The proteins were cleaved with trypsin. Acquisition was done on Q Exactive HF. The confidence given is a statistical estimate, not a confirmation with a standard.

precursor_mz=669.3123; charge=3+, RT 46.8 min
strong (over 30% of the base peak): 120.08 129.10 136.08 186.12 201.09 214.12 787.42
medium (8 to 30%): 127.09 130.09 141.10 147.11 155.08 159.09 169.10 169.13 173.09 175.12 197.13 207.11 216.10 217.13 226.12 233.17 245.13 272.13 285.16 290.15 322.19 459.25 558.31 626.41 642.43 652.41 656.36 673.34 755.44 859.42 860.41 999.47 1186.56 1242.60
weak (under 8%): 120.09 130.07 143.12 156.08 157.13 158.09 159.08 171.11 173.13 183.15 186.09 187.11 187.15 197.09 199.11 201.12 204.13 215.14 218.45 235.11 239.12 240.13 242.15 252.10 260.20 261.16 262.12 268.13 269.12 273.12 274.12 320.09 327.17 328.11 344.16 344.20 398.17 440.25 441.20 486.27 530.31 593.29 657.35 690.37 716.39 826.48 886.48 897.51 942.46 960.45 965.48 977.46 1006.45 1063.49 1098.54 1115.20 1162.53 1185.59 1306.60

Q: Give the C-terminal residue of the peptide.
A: Arginine (R).

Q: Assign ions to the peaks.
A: F immonium = 120.08, y1-NH3+ = 158.09, W immonium = 159.09, y1+ = 175.12, a2+ = 186.12, b2-NH3+ = 197.09, b2+ = 214.12, b3-NH3+ = 268.13, internal-AEA = 272.13, internal-SQG = 273.12, b3+ = 285.16, y2+ = 322.19, internal-ASQG = 344.16, y3+ = 459.25, y4+ = 558.31, y5+ = 673.34, y6+ = 859.42, y7-CH4SO+ = 942.46, y8-CH4SO+ = 999.47, y7+ = 1006.45, y8+ = 1063.49, y9+ = 1162.53, y10-CH4SO+ = 1185.59, y11-CH4SO+ = 1242.60, y11+ = 1306.60

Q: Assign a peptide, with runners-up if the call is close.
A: NVAEASQGSVGM[+15.9949]WDVHFR 99%

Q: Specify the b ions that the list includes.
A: b2 and b3.

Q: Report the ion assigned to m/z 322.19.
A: You are looking at y2+ at m/z 322.19, which corresponds to the last 2 residues (FR), charge 1+.

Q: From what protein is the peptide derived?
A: Rhamnogalacturonase A/B/Epimerase-like pectate lyase domain-containing protein (CNMCM8927_007857, A0AAN5YN54, Aspergillus lentulus), residues 704 to 721 (other genes whose proteins hold it: 4).